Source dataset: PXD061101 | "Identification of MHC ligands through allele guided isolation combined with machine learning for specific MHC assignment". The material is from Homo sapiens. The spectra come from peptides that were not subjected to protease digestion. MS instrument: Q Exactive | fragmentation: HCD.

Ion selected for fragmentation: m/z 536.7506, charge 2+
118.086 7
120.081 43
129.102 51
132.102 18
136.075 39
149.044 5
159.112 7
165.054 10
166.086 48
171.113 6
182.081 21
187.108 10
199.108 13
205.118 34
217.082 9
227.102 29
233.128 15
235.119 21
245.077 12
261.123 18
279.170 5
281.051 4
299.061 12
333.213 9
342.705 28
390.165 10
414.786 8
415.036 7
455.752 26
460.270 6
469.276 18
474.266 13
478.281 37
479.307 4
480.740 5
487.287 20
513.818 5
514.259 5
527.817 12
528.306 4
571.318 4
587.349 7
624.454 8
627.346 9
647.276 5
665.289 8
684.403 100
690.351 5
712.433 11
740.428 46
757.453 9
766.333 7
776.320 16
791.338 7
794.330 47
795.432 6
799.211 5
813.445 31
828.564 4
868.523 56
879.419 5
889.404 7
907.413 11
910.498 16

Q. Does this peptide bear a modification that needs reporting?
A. The answer is no.

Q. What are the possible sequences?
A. HPSEVDEIF
Match probability: 95%
Could also be: none

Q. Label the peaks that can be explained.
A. imm F 120.081, y1 166.086, b2 235.119, y2 279.170, b6-18 647.276, b6 665.289, a7 766.333, b7-18 776.320, b7 794.330, a8 879.419, b8-18 889.404, b8 907.413
Likely interfering peptide: YPEPLGERL [z=2] - y1 132.102, b2 261.123, b3 390.165, y4 474.266, y5 587.349, y6 684.403, y7 813.445, y8 910.498